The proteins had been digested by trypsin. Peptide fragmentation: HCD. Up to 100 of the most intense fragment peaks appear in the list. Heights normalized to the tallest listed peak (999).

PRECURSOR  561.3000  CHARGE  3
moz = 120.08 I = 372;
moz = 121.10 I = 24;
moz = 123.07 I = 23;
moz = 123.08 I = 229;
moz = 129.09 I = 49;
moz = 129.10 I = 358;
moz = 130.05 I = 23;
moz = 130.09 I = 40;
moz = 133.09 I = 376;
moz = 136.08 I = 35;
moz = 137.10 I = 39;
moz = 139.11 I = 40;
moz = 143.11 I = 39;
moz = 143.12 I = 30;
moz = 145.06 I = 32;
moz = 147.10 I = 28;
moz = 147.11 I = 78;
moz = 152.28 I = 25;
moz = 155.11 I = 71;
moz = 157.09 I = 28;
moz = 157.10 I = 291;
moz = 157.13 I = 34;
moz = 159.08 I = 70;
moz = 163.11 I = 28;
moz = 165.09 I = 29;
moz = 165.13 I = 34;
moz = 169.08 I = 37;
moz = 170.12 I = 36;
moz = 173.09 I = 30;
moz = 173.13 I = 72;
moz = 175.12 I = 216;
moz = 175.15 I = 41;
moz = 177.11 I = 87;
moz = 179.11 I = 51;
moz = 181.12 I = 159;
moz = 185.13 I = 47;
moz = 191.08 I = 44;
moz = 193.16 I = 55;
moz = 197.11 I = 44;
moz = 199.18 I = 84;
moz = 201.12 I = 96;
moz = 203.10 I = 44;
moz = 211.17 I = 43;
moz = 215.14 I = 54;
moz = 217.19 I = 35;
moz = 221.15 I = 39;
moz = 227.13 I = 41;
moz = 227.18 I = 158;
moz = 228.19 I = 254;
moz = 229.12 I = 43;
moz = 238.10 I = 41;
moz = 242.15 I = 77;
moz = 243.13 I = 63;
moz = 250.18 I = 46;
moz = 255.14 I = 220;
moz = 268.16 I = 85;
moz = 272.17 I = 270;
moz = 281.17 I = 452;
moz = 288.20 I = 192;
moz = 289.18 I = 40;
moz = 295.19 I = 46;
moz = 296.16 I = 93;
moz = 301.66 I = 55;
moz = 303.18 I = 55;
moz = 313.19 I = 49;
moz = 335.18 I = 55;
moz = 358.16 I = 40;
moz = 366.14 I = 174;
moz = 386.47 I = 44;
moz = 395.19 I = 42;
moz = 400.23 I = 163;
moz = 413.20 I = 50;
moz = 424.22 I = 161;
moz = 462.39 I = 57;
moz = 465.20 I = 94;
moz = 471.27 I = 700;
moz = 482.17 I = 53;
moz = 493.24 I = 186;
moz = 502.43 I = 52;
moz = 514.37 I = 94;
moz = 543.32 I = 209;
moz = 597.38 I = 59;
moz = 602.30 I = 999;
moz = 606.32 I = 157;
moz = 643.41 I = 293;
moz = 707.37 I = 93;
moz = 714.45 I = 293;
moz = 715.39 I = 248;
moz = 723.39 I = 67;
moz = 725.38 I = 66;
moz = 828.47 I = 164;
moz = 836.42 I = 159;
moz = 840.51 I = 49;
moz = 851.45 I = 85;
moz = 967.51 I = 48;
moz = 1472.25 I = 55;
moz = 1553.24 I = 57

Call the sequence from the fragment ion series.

The precursor m/z of 561.3000 at charge 3+ translates to a neutral mass of 1680.878 Da.

Reading from the C-terminal end, the y series starts at water plus a proton (19.018):
y1 175.12: +156.10 = R
y2 272.17: +97.05 = P
y3 400.23: +128.06 = Q
y4 471.27: +71.04 = A
y5 602.30: +131.03 = M
y6 715.39: +113.09 = L/I
y7 828.47: +113.08 = L/I
Step from the final y ion to the whole peptide (MH+): 853.42 = a gap (residues unknown)

b series, N-terminal residue first, counted from a proton (1.007):
b 296.16: +295.15 = a gap (residues unknown)
b 424.22: +128.06 = Q
b 725.38: +301.16 = a gap (residues unknown)
b 967.51: +242.13 = tentatively E + L/I, or K + N, order unknown

The complement of y 828.47 lies 129.04 from b 725.38: E

Partial sequence: [gap 295.15]Q[gap 301.16]ELLMAQPR. Leu and Ile weigh the same, so both are written L.

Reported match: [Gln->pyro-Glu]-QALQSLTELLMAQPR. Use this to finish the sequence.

The gap of 295.15 is [Gln->pyro-Glu]-QAL, calculated 295.153.
The gap of 301.16 is SLT, calculated 301.164.
The whole peptide comes to 1680.887 Da, against 1680.878 measured.

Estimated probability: 99%
Peaks accounted for: y1+ at 175.12; y2+ at 272.17; y3+ at 400.23; y4+ at 471.27; y5+ at 602.30; y5++ at 301.66; y6+ at 715.39; y7+ at 828.47; b3+ at 296.16; b4+ at 424.22; b7+ at 725.38; b9+ at 967.51; y2-NH3+ at 255.14; b5-H2O+ at 493.24; b6-H2O+ at 606.32; b7-H2O+ at 707.37; b8-H2O+ at 836.42; a3+ at 268.16; internal ALQ at 313.19